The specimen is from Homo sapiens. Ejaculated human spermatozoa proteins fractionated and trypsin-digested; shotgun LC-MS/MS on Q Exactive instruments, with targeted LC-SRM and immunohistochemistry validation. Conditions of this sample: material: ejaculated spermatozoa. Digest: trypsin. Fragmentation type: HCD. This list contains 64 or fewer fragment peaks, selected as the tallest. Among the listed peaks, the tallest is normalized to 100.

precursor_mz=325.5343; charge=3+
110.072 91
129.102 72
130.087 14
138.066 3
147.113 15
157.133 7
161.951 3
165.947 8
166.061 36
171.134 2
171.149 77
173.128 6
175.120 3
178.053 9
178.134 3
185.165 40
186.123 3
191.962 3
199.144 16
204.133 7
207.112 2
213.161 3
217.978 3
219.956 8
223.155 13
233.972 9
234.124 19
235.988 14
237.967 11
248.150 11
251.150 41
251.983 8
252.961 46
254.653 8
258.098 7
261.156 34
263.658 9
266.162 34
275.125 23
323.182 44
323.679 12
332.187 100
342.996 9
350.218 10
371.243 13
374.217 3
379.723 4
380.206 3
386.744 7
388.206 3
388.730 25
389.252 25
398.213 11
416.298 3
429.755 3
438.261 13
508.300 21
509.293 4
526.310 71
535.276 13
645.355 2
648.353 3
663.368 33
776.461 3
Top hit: VVIHHKGGK
Conf.: almost certain, 99%
Modifications: none
Formula: C44H75N15O10
Error: -1.1 ppm
Source protein: Semenogelin-1 (SEMG1, P04279)
Protein positions: 126-134
Neutral mass: 973.581 Da
Residues the ladder does not order: none
Matched peaks:
- y1, 147.113
- y2, 204.133
- y3, 261.156
- y4, 389.252
- y5, 526.310
- y5++, 263.658
- y6, 663.368
- y6++, 332.187
- y7++, 388.730
- y8++, 438.261
- b2, 199.144
- y1-H2O, 129.102
- y1-NH3, 130.087
- y2-H2O, 186.123
- y8-NH3++, 429.755
- a2, 171.149
- int(VI-CO), 185.165
- int(VI), 213.161
- int(IH-CO), 223.155
- int(IH), 251.150
- int(HK), 266.162
- int(HH), 275.125
- int(HKG), 323.182
- int(VIH), 350.218
- int(HKGG), 380.206
- int(IHH), 388.206
- immonium H, 110.072